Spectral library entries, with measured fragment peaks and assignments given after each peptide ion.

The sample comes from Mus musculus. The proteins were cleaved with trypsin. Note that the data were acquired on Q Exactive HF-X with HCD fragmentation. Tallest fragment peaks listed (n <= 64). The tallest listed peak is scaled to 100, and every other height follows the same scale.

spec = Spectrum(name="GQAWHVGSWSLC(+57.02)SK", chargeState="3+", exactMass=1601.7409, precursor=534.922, peakList=[
    (101.07, 25, "imm Q"),
    (102.06, 24),
    (110.07, 66, "imm H"),
    (116.07, 24),
    (120.08, 100),
    (129.07, 25),
    (129.10, 62, "y1-H2O"),
    (130.07, 24),
    (130.09, 14, "y1-NH3"),
    (136.08, 55),
    (141.07, 12),
    (143.08, 59),
    (147.11, 38, "y1"),
    (152.03, 17),
    (157.13, 21),
    (158.09, 12, "a2"),
    (159.09, 45, "imm W"),
    (169.06, 41, "b2-NH3"),
    (173.09, 14),
    (173.13, 15),
    (175.12, 23),
    (186.09, 65, "b2"),
    (187.14, 13),
    (191.09, 37),
    (199.18, 12),
    (201.12, 18),
    (204.13, 12),
    (215.14, 14),
    (217.13, 14),
    (229.10, 27),
    (234.15, 32, "y2"),
    (237.14, 25),
    (241.12, 32),
    (243.13, 15),
    (245.13, 14, "y4-H2O++"),
    (275.17, 33),
    (288.20, 13),
    (298.10, 14),
    (303.92, 30),
    (365.18, 14),
    (394.18, 28, "y3"),
    (395.18, 43, "AWH internal"),
    (411.19, 14),
    (507.26, 18, "y4"),
    (527.26, 38),
    (530.33, 43),
    (531.31, 20),
    (580.78, 37, "y10++"),
    (594.29, 44, "y5"),
    (630.33, 22),
    (630.83, 26),
    (659.37, 33),
    (684.82, 12),
    (685.33, 14),
    (709.34, 22, "y12++"),
    (729.37, 17),
    (758.44, 17),
    (765.36, 17),
    (780.37, 12, "y6"),
    (876.44, 21),
    (886.50, 15),
    (924.43, 39, "y8"),
    (1023.49, 31, "y9"),
    (1053.52, 19)
])
How sure: firm